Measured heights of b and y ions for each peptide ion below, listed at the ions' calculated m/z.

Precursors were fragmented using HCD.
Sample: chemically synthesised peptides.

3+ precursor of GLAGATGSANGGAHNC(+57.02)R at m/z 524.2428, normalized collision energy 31
```text
* 171.1128 68.0 [b2]
* 175.1190 6.0 [y1]
* 242.1499 16.0 [b3]
* 293.6294 5.0 [y4++]
* 299.1714 11.0 [b4]
* 329.1479 3.0 [y5++]
* 335.1496 13.0 [y2]
* 357.6587 3.0 [y6++]
* 370.2085 6.0 [b5]
* 386.1694 9.0 [y7++]
* 443.1909 19.0 [y8++]
* 449.1925 28.0 [y3]
* 471.2562 2.0 [b6]
* 478.7094 22.0 [y9++]
* 522.2254 28.0 [y10++]
* 550.7361 91.0 [y11++]
* 586.2515 35.0 [y4]
* 601.2600 100.0 [y12++]
* 618.7894 2.0 [b15++]
* 636.7786 24.0 [y13++]
* 657.2886 26.0 [y5]
* 665.2892 73.0 [y14++]
* 700.8078 59.0 [y15++]
* 714.3100 21.0 [y6]
* 771.3315 50.0 [y7]
* 885.3744 48.0 [y8]
* 956.4115 25.0 [y9]
* 1043.4436 12.0 [y10]
* 1100.4650 18.0 [y11]
* 1201.5127 2.0 [y12]
```

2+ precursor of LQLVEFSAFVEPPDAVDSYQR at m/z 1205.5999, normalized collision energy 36
```text
* 175.1190 12.0 [y1]
* 242.1499 89.0 [b2]
* 303.1775 4.0 [y2]
* 355.2340 38.0 [b3]
* 454.3024 3.0 [b4]
* 466.2408 5.0 [y3]
* 553.2729 80.0 [y4]
* 583.3450 4.0 [b5]
* 668.2998 11.0 [y5]
* 767.3682 3.0 [y6]
* 838.4053 53.0 [y7]
* 888.4825 3.0 [b8]
* 953.4323 8.0 [y8]
* 1050.4851 8.0 [y9]
* 1147.5378 100.0 [y10]
* 1276.5804 14.0 [y11]
* 1375.6488 15.0 [y12]
* 1522.7173 11.0 [y13]
* 1593.7544 6.0 [y14]
* 1680.7864 5.0 [y15]
* 1827.8549 4.0 [y16]
* 1956.8973 3.0 [y17]
```

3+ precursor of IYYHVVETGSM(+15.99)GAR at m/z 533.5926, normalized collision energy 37
```text
* 175.1190 52.4 [y1]
* 225.6101 9.5 [y4++]
* 246.1561 9.5 [y2]
* 269.1261 17.9 [y5++]
* 277.1547 25.0 [b2]
* 289.1421 6.0 [b4++]
* 297.6368 2.4 [y6++]
* 303.1775 100.0 [y3]
* 338.6763 8.3 [b5++]
* 348.1607 6.0 [y7++]
* 388.2105 2.4 [b6++]
* 440.2180 4.8 [b3]
* 450.2129 44.0 [y4]
* 537.2449 41.7 [y5]
* 577.2769 77.4 [b4]
* 580.2798 26.2 [y11++]
* 594.2664 73.8 [y6]
* 661.8115 2.4 [y12++]
* 676.3453 63.1 [b5]
* 695.3141 48.8 [y7]
* 743.3432 13.1 [y13++]
* 775.4138 23.8 [b6]
* 824.3567 45.2 [y8]
* 904.4564 13.1 [b7]
* 923.4251 53.6 [y9]
* 1005.5040 4.8 [b8]
* 1022.4935 29.8 [y10]
```

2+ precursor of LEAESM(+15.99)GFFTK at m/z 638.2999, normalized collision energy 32
```text
* 147.1128 15.0 [y1]
* 243.1339 100.0 [b2]
* 248.1605 14.0 [y2]
* 314.1711 17.0 [b3]
* 395.2289 20.0 [y3]
* 417.1967 5.0 [y7++]
* 443.2137 3.0 [b4]
* 517.2366 3.0 [y9++]
* 542.2973 6.0 [y4]
* 599.3188 22.0 [y5]
* 746.3542 10.0 [y6]
* 833.3862 38.0 [y7]
* 962.4288 19.0 [y8]
* 1033.4659 74.0 [y9]
* 1162.5085 14.0 [y10]
```

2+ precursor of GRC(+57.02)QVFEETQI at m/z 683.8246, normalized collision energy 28
```text
* 132.1019 7.0 [y1]
* 214.1299 3.0 [b2]
* 260.1605 27.0 [y2]
* 361.2082 14.0 [y3]
* 374.1605 5.0 [b3]
* 374.6816 4.0 [b6++]
* 439.2029 12.0 [b7++]
* 502.2191 15.0 [b4]
* 503.7242 26.0 [b8++]
* 554.2480 30.0 [b9++]
* 601.2875 67.0 [b5]
* 618.2773 5.0 [b10++]
* 748.3559 73.0 [b6]
* 877.3985 74.0 [b7]
* 1006.4411 100.0 [b8]
* 1107.4888 71.0 [b9]
* 1235.5474 23.0 [b10]
```

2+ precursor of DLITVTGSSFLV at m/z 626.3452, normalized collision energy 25
```text
* 118.0863 79.0 [y1]
* 229.1183 94.0 [b2]
* 231.1703 100.0 [y2]
* 342.2024 85.0 [b3]
* 443.2500 39.0 [b4]
* 542.3184 30.0 [b5]
* 609.3243 31.0 [y6]
* 643.3661 29.0 [b6]
* 710.3719 97.0 [y7]
* 787.4196 21.0 [b8]
* 809.4404 13.0 [y8]
* 874.4517 14.0 [b9]
* 910.4880 34.0 [y9]
* 1021.5201 22.0 [b10]
* 1023.5721 12.0 [y10]
* 1134.6041 25.0 [b11]
```

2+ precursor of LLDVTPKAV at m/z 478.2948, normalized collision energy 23
```text
* 118.0863 2.0 [y1]
* 189.1234 2.0 [y2]
* 227.1754 40.0 [b2]
* 317.2183 2.0 [y3]
* 342.2024 19.0 [b3]
* 414.2711 26.0 [y4]
* 419.7553 1.0 [b8++]
* 421.7527 4.0 [y8++]
* 441.2708 4.0 [b4]
* 515.3188 24.0 [y5]
* 542.3184 3.0 [b5]
* 614.3872 14.0 [y6]
* 729.4141 100.0 [y7]
* 838.5033 3.0 [b8]
* 842.4982 12.0 [y8]
```

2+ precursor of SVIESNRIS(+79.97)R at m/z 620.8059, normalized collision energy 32
```text
* 175.1190 30.0 [y1]
* 187.1077 100.0 [b2]
* 300.1918 30.0 [b3]
* 429.2344 7.0 [b4]
* 786.4105 33.0 [b7]
* 812.3774 16.0 [y6]
* 941.4200 14.0 [y7]
* 1054.5042 15.0 [y8]
```

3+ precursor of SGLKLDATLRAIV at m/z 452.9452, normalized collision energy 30
```text
* 118.0863 58.0 [y1]
* 145.0608 12.0 [b2]
* 258.1448 9.0 [b3]
* 307.6790 9.0 [b6++]
* 336.7238 4.0 [y6++]
* 386.2398 6.0 [b4]
* 458.3085 33.0 [y4]
* 499.3239 12.0 [b5]
* 528.3140 58.0 [b10++]
* 550.3453 31.0 [y10++]
* 563.8326 100.0 [b11++]
* 571.3926 85.0 [y5]
* 606.8873 32.0 [y11++]
* 614.3508 32.0 [b6]
* 620.3746 35.0 [b12++]
* 635.3981 10.0 [y12++]
* 672.4403 37.0 [y6]
* 685.3879 32.0 [b7]
* 743.4774 10.0 [y7]
* 786.4356 5.0 [b8]
* 858.5043 12.0 [y8]
* 971.5884 12.0 [y9]
```

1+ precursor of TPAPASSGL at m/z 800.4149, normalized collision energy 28
```text
* 189.1234 1.0 [y2]
* 199.1077 5.0 [b2]
* 270.1448 8.0 [b3]
* 363.1874 5.0 [y4]
* 367.1976 4.0 [b4]
* 434.2245 1.0 [y5]
* 438.2347 14.0 [b5]
* 525.2667 9.0 [b6]
* 531.2773 100.0 [y6]
* 602.3144 19.0 [y7]
* 612.2988 7.0 [b7]
* 669.3203 4.0 [b8]
* 699.3672 8.0 [y8]
```

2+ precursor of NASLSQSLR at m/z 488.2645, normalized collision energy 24
```text
* 175.1190 4.0 [y1]
* 186.0873 55.0 [b2]
* 273.1194 9.0 [b3]
* 288.2030 2.0 [y2]
* 295.6665 1.0 [y5++]
* 352.2085 3.0 [y6++]
* 375.2350 7.0 [y3]
* 386.2034 2.0 [b4]
* 395.7245 2.0 [y7++]
* 431.2431 3.0 [y8++]
* 473.2354 1.0 [b5]
* 503.2936 10.0 [y4]
* 590.3256 56.0 [y5]
* 703.4097 38.0 [y6]
* 790.4418 100.0 [y7]
* 861.4789 4.0 [y8]
```

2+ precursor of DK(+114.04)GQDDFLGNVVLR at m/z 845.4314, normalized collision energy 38
```text
* 175.1190 32.0 [y1]
* 288.2030 17.0 [y2]
* 358.1721 14.0 [b2]
* 387.2714 20.0 [y3]
* 415.1936 7.0 [b3]
* 486.3398 9.0 [y4]
* 600.3828 10.0 [y5]
* 657.4042 69.0 [y6]
* 658.2791 2.0 [b5]
* 770.4883 41.0 [y7]
* 773.3060 2.0 [b6]
* 917.5567 63.0 [y8]
* 1032.5836 45.0 [y9]
* 1147.6106 51.0 [y10]
* 1275.6692 19.0 [y11]
* 1332.6907 100.0 [y12]
```

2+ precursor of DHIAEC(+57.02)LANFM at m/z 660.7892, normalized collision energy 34
```text
* 150.0583 39.0 [y1]
* 253.0931 90.0 [b2]
* 283.6321 2.0 [b5++]
* 297.1267 83.0 [y2]
* 363.6474 22.0 [b6++]
* 366.1772 75.0 [b3]
* 411.1697 5.0 [y3]
* 420.1895 21.0 [b7++]
* 437.2143 40.0 [b4]
* 455.7080 10.0 [b8++]
* 482.2068 1.0 [y4]
* 512.7295 2.0 [b9++]
* 566.2569 55.0 [b5]
* 586.2637 14.0 [b10++]
* 726.2875 100.0 [b6]
* 839.3716 55.0 [b7]
* 910.4088 60.0 [b8]
* 1024.4517 43.0 [b9]
* 1171.5200 5.0 [b10]
```